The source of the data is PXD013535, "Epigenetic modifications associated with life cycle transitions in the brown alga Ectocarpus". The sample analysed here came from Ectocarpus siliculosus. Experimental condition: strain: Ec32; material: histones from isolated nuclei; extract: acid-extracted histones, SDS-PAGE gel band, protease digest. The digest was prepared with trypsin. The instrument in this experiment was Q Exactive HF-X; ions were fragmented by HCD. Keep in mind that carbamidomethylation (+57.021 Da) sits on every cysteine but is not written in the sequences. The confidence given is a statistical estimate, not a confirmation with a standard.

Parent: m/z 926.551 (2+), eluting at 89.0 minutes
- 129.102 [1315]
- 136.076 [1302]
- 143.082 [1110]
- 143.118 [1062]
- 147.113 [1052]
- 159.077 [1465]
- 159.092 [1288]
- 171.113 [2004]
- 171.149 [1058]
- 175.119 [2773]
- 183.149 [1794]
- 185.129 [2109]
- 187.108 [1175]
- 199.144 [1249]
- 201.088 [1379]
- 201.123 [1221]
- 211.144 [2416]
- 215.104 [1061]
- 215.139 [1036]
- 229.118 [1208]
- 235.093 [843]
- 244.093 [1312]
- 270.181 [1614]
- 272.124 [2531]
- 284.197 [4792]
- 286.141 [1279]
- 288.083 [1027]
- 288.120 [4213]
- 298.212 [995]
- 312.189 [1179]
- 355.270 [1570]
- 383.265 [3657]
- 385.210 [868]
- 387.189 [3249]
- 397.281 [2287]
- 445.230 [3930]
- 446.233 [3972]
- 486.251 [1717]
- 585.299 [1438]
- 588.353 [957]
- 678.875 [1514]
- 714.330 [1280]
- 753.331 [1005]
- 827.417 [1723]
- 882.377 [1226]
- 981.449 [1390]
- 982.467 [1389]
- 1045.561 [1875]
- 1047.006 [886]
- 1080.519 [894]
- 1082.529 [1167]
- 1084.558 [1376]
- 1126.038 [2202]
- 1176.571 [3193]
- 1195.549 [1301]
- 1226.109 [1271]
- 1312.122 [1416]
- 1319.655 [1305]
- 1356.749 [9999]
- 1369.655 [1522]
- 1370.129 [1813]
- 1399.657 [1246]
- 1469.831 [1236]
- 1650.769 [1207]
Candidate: LAVVLPTLTQIDATAVAR (very likely, 90%)
Chemical formula: C83H146N22O25; Theoretical neutral mass: 1851.0829 Da; Share of listed intensity explained: 30%; Cleavages seen: 6 of 17; Protein match: Hypothetical leucine rich repeat protein (Esi_0150_0020, D7FKY6); Location: 417-434; Species: Ectocarpus siliculosus; Observed mass: 1851.087 Da
Interpreted peaks: y1 175.119; b2 185.129; int(AVV) 270.181; b3 284.197; int(DAT) 288.120; a4 355.270; b4 383.265; y13 2+ 678.875; y10 1045.561; y13 1356.749; y14 1469.831